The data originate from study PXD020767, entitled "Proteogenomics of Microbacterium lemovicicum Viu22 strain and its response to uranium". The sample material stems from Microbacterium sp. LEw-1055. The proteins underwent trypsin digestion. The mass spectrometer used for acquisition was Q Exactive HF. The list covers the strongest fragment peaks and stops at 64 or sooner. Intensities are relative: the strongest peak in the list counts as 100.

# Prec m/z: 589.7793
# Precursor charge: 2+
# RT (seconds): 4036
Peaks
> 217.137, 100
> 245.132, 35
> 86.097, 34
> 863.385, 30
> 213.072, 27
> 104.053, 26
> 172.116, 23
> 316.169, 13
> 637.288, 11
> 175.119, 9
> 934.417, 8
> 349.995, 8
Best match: MLAPEDFAER (confidence 90%)
PTMs: none
Elemental formula: C51H79N13O17S
Theoretical neutral mass: 1177.5438 Da
Intensity explained: 82%
Backbone bonds with an ion: 4 of 9
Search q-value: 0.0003
Precursor neutral mass: 1177.544 Da
Assignments: 86.097 Imm-L/I, 104.053 Imm-M, 175.119 y1, 217.137 a2, 245.132 b2, 316.169 b3, 637.288 y5, 863.385 y7, 934.417 y8